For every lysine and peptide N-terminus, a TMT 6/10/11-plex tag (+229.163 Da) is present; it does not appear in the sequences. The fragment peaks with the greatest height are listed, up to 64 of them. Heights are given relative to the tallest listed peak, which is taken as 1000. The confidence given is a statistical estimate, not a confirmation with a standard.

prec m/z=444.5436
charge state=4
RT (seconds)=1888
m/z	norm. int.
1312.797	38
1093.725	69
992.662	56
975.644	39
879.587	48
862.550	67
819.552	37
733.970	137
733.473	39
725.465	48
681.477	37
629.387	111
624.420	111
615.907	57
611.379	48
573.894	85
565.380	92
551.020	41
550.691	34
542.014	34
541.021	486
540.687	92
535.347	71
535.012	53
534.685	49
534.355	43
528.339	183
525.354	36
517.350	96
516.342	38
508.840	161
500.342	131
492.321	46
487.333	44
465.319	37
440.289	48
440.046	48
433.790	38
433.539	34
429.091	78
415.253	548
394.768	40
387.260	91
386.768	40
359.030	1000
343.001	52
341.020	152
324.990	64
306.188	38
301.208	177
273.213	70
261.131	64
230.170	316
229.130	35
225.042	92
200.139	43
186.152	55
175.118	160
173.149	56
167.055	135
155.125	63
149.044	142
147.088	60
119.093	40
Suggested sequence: ANITLSGKKR (99%)
Modified residues: only the fixed ones
Formula: C70[13C]12H146N19[15N]3O20
Calculated monoisotopic mass: 1774.1397 Da
Matched intensity: 41%
Bond coverage: 6 of 9
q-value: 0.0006
Order not fixed by the main ion series: S6-K9
Ions assigned: 175.118 (y1), 230.170 (whole tag), 273.213 (a1), 301.208 (b1), 387.260 (a2), 415.253 (b2), 440.046 (precursor-H2O^4), 440.289 (precursor-NH3^4), 465.319 (y4-NH3^2), 492.321 (y9^3), 500.342 (a3), 508.840 (y5-NH3^2), 517.350 (y5^2), 528.339 (b3), 534.355 (b9^3), 534.685 (b9^3 iso1), 565.380 (y6-NH3^2), 573.894 (y6^2), 611.379 (b4-H2O), 615.907 (y7-NH3^2), 624.420 (y7^2), 629.387 (b4)

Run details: Species in the dataset: Homo sapiens and Rattus norvegicus. The peptides come from proteins digested with Arg-C. Fragment spectra were generated by HCD and measured on Orbitrap Fusion Lumos.